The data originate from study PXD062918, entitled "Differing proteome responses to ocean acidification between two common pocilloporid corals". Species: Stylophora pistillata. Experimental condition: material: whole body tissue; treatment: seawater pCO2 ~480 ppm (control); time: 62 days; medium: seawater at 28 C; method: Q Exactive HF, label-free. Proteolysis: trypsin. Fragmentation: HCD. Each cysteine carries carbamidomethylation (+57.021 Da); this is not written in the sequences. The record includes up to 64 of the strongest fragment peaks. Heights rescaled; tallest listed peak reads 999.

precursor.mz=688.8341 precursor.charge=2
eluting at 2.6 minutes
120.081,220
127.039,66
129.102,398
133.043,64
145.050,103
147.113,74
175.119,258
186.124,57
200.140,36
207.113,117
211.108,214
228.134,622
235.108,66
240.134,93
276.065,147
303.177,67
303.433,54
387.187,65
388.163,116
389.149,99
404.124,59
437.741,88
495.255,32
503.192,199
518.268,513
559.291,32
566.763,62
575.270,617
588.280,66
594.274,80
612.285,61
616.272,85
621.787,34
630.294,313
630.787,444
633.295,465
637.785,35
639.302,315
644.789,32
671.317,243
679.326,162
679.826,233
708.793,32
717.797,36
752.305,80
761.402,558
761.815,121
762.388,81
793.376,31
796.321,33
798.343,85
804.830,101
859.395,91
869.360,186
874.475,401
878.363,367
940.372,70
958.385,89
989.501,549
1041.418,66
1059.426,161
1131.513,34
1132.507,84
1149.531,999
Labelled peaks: 175.12 y1 +R, 303.18 y2 +Q, 518.27 y4 +SQ, 633.30 y5 +D, 874.48 y7 +IK, 437.74 y7^2+, 989.50 y8 +D, 495.26 y8^2+, 1149.53 y9 +C, 575.27 y9^2+, 639.30 y10^2+ +Q, 228.13 b2 +VQ, 388.16 b3 +C, 503.19 b4 +D, 616.27 b5 +I, 859.40 b7 +KD, 1131.51 y9-H2O, 1132.51 y9-NH3, 630.29 y10-H2O^2+, 630.79 y10-NH3^2+, 211.11 b2-NH3, 200.14 a2, 588.28 a5, 679.83 precursor-H2O^2+, 276.07 internal CD, 389.15 internal CDI, 404.12 internal QCD, 133.04 imm C(cam)
Best candidate: VQCDIKDSQQR [99%]
PTMs: only the fixed ones; Theoretical neutral mass: 1375.6514 Da; Share of listed intensity explained: 63%; Organism: Stylophora pistillata